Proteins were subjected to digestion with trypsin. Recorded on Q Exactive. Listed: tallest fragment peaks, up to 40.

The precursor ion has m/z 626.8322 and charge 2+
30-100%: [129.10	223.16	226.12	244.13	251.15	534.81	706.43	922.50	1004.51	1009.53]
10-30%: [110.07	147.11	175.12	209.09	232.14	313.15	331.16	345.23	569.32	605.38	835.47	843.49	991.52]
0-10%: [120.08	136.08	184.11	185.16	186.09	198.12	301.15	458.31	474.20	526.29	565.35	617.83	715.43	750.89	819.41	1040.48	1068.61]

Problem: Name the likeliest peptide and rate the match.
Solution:
  DKSSETFILGR [confident]

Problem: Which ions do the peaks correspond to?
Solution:
120.08: Imm-F
175.12: y1
226.12: b2-H2O
232.14: y2
244.13: b2
313.15: b3-H2O
331.16: b3
345.23: y3
458.31: y4
569.32: y10++
605.38: y5
617.83: p-H2O++
706.43: y6
835.47: y7
922.50: y8
991.52: y9-H2O
1009.53: y9